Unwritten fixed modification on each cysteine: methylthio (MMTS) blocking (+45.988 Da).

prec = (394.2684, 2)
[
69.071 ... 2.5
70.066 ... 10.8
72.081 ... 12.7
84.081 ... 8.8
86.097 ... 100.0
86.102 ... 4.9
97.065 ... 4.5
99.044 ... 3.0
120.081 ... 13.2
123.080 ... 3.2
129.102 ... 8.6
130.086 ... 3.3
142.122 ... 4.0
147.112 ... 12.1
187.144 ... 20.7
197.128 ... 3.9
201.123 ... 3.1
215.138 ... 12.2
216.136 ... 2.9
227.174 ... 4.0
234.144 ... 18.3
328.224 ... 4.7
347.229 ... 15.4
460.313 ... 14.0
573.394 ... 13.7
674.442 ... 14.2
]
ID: LTLLLSK [0.99]
Modified residues: none; Monoisotopic mass: 786.5215 Da; Backbone bonds with an ion: 6 of 6; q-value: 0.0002; Order not shown by the fragments: none
Fragment assignments: 147.112 is y1; 234.144 is y2; 347.229 is y3; 460.313 is y4; 573.394 is y5; 674.442 is y6; 215.138 is b2; 328.224 is b3; 129.102 is y1-H2O; 130.086 is y1-NH3; 216.136 is y2-H2O; 197.128 is b2-H2O; 187.144 is a2; 201.123 is int. LS; 227.174 is int. LL; 84.081 is K-NH3 immonium; 86.097 is L/I immonium

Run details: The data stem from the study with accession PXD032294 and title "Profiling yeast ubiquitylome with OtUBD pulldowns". The sample material stems from Saccharomyces cerevisiae. Recorded for this sample: material: whole cell lysate, affinity pulldown eluate; medium: YPD; time: mid-exponential phase. Proteins were proteolysed with trypsin. Instrument for these spectra: Q Exactive.